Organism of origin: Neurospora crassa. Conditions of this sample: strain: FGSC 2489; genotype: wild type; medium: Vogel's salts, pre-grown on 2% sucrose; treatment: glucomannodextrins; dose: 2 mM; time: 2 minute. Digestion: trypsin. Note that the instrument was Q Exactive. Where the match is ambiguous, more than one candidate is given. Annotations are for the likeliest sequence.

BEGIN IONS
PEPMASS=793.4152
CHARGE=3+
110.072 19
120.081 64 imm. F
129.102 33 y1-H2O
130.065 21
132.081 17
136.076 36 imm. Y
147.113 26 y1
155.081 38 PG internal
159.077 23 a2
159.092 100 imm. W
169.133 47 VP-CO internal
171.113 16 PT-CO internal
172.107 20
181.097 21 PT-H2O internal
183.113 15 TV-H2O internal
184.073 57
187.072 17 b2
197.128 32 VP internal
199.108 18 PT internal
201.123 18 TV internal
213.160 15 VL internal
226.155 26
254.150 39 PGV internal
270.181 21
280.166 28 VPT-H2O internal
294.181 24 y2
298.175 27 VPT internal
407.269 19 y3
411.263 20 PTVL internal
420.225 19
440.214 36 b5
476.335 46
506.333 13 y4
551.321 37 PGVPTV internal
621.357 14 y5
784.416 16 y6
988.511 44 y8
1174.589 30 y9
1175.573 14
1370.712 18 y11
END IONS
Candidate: GEPGVPTVLSAPVWGFYDVLFK, probability 99%
Chemical formula: C116H168N24O30; Monoisotopic mass: 2377.2358 Da; Precursor mass error: -5.1 ppm; Matched intensity: 77%; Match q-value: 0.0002; Protein: 2-methylcitrate dehydratase (NCU00680, Q7SHX3); Position in protein: 314-335; Protein's organism: Neurospora crassa; Neutral mass: 2377.224 Da